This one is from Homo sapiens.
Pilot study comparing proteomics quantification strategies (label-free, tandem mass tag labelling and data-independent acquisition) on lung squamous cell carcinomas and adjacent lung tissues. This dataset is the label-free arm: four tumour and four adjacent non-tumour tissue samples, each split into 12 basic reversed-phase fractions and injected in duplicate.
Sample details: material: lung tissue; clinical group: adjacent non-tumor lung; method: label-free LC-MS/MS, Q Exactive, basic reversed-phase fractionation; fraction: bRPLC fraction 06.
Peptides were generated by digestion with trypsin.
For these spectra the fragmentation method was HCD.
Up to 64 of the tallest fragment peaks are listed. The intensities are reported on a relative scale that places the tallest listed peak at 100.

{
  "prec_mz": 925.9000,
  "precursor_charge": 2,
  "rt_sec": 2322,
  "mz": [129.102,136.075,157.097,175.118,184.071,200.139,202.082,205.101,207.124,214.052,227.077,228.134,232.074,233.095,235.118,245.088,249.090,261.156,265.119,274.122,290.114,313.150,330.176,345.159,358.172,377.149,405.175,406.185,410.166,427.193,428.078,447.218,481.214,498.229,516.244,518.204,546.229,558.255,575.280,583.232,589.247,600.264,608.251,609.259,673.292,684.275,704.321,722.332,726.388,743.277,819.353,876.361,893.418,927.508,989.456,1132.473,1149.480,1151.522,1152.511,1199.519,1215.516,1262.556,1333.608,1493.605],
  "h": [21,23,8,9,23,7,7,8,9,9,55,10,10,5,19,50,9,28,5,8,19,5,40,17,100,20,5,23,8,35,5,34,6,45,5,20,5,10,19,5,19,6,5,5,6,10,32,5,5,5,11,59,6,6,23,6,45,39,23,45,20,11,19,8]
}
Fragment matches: 261.156 [y2 +NK], 447.218 [y4 +GE], 575.280 [y5 +Q], 704.321 [y6 +E], 819.353 [y7 +D], 876.361 [y8 +G], 989.456 [y9 +I], 1149.480 [y10 +C[Carbamidomethyl]], 1262.556 [y11 +L], 1333.608 [y12 +A], 245.088 [b2 +[Carbamyl]-SN], 358.172 [b3 +L], 518.204 [b4 +C[Carbamidomethyl]], 589.247 [b5 +A], 129.102 [y1-H2O], 558.255 [y5-NH3], 1132.473 [y10-NH3], 227.077 [b2-H2O], 330.176 [a3], 200.139 [int NL-CO], 228.134 [int NL], 232.074 [int C[Carbamidomethyl]A], 274.122 [int LC[Carbamidomethyl]], 345.159 [int LC[Carbamidomethyl]A]
Proposed sequence: [Carbamyl]-SNLC[Carbamidomethyl]ALC[Carbamidomethyl]IGDEQGENK (secure)
Chemical formula: C72H119N23O30S2 | Matched intensity: 56% | Protein: Lactotransferrin (LTF, P02788) | Residues: 520-535 | Organism: Homo sapiens | Observed mass: 1849.785 Da